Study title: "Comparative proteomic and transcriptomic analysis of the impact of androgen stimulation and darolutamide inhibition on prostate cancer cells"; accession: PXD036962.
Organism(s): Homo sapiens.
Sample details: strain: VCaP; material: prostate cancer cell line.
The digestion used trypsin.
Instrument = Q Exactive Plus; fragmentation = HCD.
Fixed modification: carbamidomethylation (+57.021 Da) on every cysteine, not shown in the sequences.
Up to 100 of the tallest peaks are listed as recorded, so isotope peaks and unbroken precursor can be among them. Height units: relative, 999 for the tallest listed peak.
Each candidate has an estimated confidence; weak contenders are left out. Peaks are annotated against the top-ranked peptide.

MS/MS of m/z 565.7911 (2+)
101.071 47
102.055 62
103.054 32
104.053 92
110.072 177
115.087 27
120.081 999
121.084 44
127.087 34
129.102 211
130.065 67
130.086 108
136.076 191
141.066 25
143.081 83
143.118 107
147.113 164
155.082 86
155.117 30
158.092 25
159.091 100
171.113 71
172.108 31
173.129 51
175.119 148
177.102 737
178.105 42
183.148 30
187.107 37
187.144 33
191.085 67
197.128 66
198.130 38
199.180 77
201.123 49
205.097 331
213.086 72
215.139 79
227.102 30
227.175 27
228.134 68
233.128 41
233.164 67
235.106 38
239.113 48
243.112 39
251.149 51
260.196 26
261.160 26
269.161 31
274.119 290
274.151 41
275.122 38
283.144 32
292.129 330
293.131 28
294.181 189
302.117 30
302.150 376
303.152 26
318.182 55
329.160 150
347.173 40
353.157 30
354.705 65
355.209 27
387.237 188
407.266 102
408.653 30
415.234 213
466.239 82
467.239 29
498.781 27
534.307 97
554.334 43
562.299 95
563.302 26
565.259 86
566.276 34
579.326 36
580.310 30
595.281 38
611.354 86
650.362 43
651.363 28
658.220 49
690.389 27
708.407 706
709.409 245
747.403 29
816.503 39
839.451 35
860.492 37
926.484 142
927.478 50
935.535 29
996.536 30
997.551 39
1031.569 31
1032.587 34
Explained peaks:
| m/z | ion |
|---|---|
| 147.113 | y1 |
| 294.181 | y2 |
| 407.266 | y3 |
| 554.334 | y4 |
| 611.354 | y5 |
| 708.407 | y6 |
| 354.705 | y6++ |
| 839.451 | y7 |
| 926.484 | y8 |
| 205.097 | b2 |
| 292.129 | b3 |
| 129.102 | y1-H2O |
| 130.086 | y1-NH3 |
| 274.119 | b3-H2O |
| 177.102 | a2 |
| 127.087 | internal PG-CO |
| 155.082 | internal PG |
| 233.164 | internal FL-CO |
| 235.106 | internal FS |
| 261.160 | internal FL |
| 302.150 | internal PGF |
| 318.182 | internal GFL |
| 415.234 | internal PGFL |
| 562.299 | internal PGFLF |
| 104.053 | imm M |
| 120.081 | imm F |
| 121.084 | imm F M+1 |
| 178.105 | a2 M+1 |
| 275.122 | b3-H2O M+1 |
| 293.131 | b3 M+1 |
| 303.152 | internal PGF M+1 |
| 355.209 | y6++ M+1 |
| 563.302 | internal PGFLF M+1 |
| 709.409 | y6 M+1 |
Ranking:
1. GFSMPGFLFK (prob. 99%)
Modified residues: none | Formula: C56H79N11O12S | Calculated monoisotopic mass: 1129.5630 Da | Explained intensity: 63% | Backbone bonds with an ion: 8 of 9 | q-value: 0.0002 | Protein match: Triple functional domain protein (TRIO, O75962) | Protein positions: 2206-2215 | Species: Homo sapiens | Neutral mass: 1129.568 Da